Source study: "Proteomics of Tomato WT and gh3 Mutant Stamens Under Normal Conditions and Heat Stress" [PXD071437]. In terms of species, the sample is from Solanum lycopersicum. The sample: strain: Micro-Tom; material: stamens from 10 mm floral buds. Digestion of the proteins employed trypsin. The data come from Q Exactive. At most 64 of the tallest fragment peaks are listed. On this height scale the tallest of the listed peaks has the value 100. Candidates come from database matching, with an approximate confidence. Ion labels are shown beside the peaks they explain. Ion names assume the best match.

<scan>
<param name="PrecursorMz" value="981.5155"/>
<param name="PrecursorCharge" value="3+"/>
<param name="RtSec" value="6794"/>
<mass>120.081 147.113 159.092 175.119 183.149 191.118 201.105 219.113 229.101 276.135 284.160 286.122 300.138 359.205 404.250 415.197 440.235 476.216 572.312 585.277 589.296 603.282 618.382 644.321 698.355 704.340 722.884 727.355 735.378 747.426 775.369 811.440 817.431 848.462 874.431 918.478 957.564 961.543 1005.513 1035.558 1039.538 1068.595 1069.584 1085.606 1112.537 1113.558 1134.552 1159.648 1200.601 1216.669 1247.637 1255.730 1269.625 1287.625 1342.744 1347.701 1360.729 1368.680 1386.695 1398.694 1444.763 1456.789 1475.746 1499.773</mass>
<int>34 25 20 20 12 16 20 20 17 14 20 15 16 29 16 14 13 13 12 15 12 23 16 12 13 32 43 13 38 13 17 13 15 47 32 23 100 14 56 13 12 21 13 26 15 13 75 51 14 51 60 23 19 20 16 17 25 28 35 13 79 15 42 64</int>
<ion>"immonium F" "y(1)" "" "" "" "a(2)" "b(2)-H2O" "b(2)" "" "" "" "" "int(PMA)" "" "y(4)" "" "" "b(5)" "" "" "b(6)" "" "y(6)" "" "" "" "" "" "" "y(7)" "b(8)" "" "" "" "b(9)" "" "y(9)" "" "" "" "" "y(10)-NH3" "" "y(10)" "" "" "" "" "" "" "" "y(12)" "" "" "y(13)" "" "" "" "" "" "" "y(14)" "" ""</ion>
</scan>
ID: AFADALDAVPMALAENSGLQPIETLSAVK
Conf.: almost certain
Mods: none; Formula: C130H212N32O43S; Theoretical neutral mass: 2941.5107 Da; Share of listed intensity explained: 27%; Source protein: T-complex protein 1 subunit epsilon (LOC101251777, A0A3Q7GD89); Residues: 446-474; Species: Solanum lycopersicum